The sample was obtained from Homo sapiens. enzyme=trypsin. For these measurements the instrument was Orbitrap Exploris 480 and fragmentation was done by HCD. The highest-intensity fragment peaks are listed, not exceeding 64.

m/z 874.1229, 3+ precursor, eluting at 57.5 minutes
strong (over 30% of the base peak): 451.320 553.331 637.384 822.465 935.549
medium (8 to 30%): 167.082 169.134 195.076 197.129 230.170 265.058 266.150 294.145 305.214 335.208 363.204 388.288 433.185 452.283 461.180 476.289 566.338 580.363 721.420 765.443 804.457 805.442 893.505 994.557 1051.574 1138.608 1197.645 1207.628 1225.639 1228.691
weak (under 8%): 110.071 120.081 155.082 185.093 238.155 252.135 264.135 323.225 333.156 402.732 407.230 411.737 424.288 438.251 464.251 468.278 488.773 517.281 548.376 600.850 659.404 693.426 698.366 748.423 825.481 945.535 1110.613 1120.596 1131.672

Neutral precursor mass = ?
2619.347 Da = 3 × (m/z − 1.00728).

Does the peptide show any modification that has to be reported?
Yes, a TMTpro tag on the N-terminus, phosphorylation on S12 and a TMTpro tag on K20.

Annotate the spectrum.
* 451.320 = y(1) +K(tmtpro)
* 580.363 = y(2) +E
* 637.384 = y(3) +G
* 765.443 = y(4) +Q
* 411.737 = y(5)^2 +G
* 935.549 = y(6) +L
* 468.278 = y(6)^2
* 1131.672 = y(8) +PV
* 566.338 = y(8)^2
* 698.366 = y(10)^2 +PS(ph)
* 452.283 = b(1) +(tmtpro)-F
* 553.331 = b(2) +T
* 721.420 = b(4) +PA
* 822.465 = b(5) +T
* 893.505 = b(6) +A
* 994.557 = b(7) +T
* 1051.574 = b(8) +G
* 1138.608 = b(9) +S
* 1225.639 = b(10) +S
* 748.423 = y(4)-NH3
* 805.442 = y(5)-NH3
* 402.732 = y(5)-H2O^2
* 600.850 = y(9)-H3PO4^2
* 804.457 = b(5)-H2O
* 1120.596 = b(9)-H2O
* 1207.628 = b(10)-H2O
* 424.288 = a(1)
* 693.426 = a(4)
* 1110.613 = a(9)
* 1197.645 = a(10)
* 167.082 = SP-H2O internal
* 169.134 = PV-CO internal
* 185.093 = SP internal
* 197.129 = PV internal
* 265.058 = PS(ph) internal
* 461.180 = PS(ph)PV internal
* 120.081 = immonium F
* 305.214 = intact tag

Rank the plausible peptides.
* (tmtpro)-FTPATATGSSPS(ph)PVLGQGEK(tmtpro) (prob. 0.99)

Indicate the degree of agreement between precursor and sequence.
The calculated value is m/z 874.1220, and the resulting error is +1.0 ppm.

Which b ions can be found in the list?
b1, b2, b4, b5, b6, b7, b8, b9 and b10.